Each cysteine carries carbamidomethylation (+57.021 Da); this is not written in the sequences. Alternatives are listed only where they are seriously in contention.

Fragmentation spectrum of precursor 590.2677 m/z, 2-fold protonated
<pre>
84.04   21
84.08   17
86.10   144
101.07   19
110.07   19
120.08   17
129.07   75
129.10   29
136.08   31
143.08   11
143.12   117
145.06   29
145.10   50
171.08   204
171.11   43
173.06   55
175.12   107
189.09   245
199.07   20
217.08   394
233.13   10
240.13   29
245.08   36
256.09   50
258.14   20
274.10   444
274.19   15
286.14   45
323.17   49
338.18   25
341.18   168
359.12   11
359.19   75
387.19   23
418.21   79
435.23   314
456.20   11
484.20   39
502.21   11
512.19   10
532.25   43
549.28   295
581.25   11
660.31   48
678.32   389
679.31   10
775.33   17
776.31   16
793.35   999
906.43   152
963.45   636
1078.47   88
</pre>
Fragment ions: 175.12 (y1 +R), 338.18 (y2 +Y), 435.23 (y3 +P), 549.28 (y4 +N), 678.32 (y5 +E), 793.35 (y6 +D), 906.43 (y7 +L), 963.45 (y8 +G), 1078.47 (y9 +D), 217.08 (b2 +TD), 274.10 (b3 +G), 387.19 (b4 +L), 502.21 (b5 +D), 418.21 (y3-17), 532.25 (y4-17), 660.31 (y5-18), 775.33 (y6-18), 776.31 (y6-17), 199.07 (b2-18), 256.09 (b3-18), 484.20 (b5-18), 189.09 (a2), 359.19 (a4), 143.12 (int(GL-28)), 145.06 (int(DG-28)), 171.11 (int(GL)), 173.06 (int(DG)), 245.08 (int(DE)), 286.14 (int(DGL)), 359.12 (int(DEN)), 84.04 (E-18 immonium), 86.10 (L/I immonium), 136.08 (Y immonium)
Best hit: TDGLDENPYR
Match probability: 99%
Bonds covered: 9 of 9
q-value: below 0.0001
From protein: Acireductone dioxygenase (ADI1, A0A8S8ZF69)
Neutral mass: 1178.521 Da
Order not fixed by the main ion series: none

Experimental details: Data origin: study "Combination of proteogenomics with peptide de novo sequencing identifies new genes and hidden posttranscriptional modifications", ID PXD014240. This sample is of Sordaria macrospora origin. Enzyme: trypsin.